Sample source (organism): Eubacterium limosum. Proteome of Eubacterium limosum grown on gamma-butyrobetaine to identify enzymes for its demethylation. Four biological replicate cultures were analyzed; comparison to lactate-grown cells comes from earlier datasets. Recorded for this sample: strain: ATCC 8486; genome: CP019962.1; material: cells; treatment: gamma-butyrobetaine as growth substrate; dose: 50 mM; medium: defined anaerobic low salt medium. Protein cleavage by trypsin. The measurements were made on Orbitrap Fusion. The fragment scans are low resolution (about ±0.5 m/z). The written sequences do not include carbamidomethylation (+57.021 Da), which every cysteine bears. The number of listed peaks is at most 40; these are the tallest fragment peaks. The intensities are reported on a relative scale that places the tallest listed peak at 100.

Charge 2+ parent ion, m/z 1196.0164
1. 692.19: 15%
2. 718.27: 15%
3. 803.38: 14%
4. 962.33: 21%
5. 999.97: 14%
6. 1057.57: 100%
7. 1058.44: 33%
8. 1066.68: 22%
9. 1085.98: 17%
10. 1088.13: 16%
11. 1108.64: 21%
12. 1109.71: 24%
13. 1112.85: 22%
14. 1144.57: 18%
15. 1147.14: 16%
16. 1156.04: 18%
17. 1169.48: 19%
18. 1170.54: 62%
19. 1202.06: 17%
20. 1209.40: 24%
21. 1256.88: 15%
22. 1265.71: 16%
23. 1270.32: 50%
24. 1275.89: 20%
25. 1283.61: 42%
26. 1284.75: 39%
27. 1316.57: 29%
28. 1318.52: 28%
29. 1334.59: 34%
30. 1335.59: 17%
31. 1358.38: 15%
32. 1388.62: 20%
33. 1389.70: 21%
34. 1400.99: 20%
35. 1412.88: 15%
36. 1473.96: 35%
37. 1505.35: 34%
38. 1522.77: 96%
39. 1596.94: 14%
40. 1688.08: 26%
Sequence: DTGM(ox)SEDDLQLISDYWETTR 90%
Mods: oxidation on M4
Chemical formula: C100H151N25O41S
Precursor mass error: -1.6 ppm
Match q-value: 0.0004
Neutral mass: 2390.018 Da
Residues the ladder does not order: D1-T2, G3-Q10, S13-Y15, W16-R20
Explained peaks: 1057.57 is y(8)+; 1170.54 is y(9)+; 1283.61 is y(10)+; 1284.75 is y(10)+ isotope; 1334.59 is b(12)+; 1058.44 is y(8)+ isotope; 1316.57 is b(12)-H2O+; 962.33 is b(9)-H2O+; 1335.59 is b(12)+ isotope; 1265.71 is y(10)-H2O+; 1088.13 is y(18)++; 692.19 is y(5)+